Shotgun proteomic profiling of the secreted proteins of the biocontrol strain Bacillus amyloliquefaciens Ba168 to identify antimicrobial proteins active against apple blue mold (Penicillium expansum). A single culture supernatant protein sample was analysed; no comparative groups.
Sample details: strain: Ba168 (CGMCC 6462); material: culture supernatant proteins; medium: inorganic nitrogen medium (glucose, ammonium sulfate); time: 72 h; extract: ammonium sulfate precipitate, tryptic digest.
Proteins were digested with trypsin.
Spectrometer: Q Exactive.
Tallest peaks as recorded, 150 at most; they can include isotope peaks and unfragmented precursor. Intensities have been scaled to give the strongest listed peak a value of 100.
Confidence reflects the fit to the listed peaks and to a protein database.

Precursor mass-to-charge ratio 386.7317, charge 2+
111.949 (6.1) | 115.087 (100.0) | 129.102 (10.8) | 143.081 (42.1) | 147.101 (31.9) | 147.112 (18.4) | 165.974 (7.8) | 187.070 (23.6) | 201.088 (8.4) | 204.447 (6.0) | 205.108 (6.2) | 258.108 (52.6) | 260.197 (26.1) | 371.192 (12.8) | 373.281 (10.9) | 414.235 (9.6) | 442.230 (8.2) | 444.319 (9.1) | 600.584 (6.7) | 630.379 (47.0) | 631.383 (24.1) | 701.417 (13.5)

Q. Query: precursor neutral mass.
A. 771.449 Da [(m/z − 1.00728) × 2].

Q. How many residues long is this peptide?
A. Peptide length = 8 residues.

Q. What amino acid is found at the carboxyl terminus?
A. That is lysine (K).

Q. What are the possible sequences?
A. AAGEALLK - 99%

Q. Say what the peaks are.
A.
147.112,y1+
260.197,y2+
373.281,y3+
444.319,y4+
630.379,y6+
701.417,y7+
143.081,b2+
129.102,y1-H2O+
115.087,a2+
187.070,internal GE
201.088,internal EA
258.108,internal AGE
371.192,internal GEAL
631.383,y6+ iso1

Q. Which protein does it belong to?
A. YhzD family protein (PV946_11530, A0AAP3YF28), residues 31 to 38 (shared; other genes: 1).